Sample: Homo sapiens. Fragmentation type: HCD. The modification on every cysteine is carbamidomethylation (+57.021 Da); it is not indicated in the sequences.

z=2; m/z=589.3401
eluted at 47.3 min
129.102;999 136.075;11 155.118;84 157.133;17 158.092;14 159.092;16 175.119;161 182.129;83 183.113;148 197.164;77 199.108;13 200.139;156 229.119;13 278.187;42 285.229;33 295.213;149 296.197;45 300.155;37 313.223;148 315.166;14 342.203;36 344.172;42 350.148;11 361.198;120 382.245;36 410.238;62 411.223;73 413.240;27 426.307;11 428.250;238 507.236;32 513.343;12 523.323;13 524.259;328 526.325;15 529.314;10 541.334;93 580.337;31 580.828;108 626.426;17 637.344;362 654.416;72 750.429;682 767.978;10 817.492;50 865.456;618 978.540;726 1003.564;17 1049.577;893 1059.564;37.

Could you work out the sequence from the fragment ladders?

Precursor (2+) at m/z 589.3401: neutral mass 1176.666 Da.

The y series is read from the C-terminus and starts from water plus a proton (19.018):
y1 175.119: +156.101 = R
y2 361.198: +186.079 = W
y3 524.259: +163.061 = Y
y4 637.344: +113.085 = L/I
y5 750.429: +113.085 = L/I
y6 865.456: +115.027 = D
y7 978.540: +113.084 = L/I
y8 1049.577: +71.037 = A
What remains between the final y ion and the whole peptide (MH+)? 128.10 = K

b series, reading in from the N-terminus, initial value a proton (1.007):
b2 200.139: +199.132 = maybe A + K; order not shown
b3 313.223: +113.084 = L/I
b4 428.250: +115.027 = D
b5 541.334: +113.084 = L/I
b6 654.416: +113.082 = L/I
b8 1003.564: +349.148 = maybe W + Y; order not shown
What is left from the last b ion to MH+ less water: 156.10 = R

matched_peptide = KAIDLLYWR; calculated_mass = 1176.666 Da. The steps do not tell L from I, so the letters chosen there are not shown by the ladders.

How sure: 99%
Interpreted peaks: [(136.075, "imm(Y)"), (158.092, "y1-17"), (159.092, "imm(W)"), (175.119, "y1"), (182.129, "b2-18"), (183.113, "b2-17"), (200.139, "b2"), (229.119, "ID internal"), (285.229, "a3"), (295.213, "b3-18"), (296.197, "b3-17"), (300.155, "AID internal"), (313.223, "b3"), (342.203, "IDL internal"), (344.172, "y2-17"), (350.148, "YW internal"), (361.198, "y2"), (410.238, "b4-18"), (411.223, "b4-17"), (413.240, "AIDL internal"), (428.250, "b4"), (507.236, "y3-17"), (513.343, "a5"), (523.323, "b5-18"), (524.259, "y3"), (541.334, "b5"), (580.337, "precursor-18^2+"), (580.828, "precursor-17^2+"), (626.426, "a6"), (637.344, "y4"), (654.416, "b6"), (750.429, "y5"), (865.456, "y6"), (978.540, "y7"), (1003.564, "b8"), (1049.577, "y8")]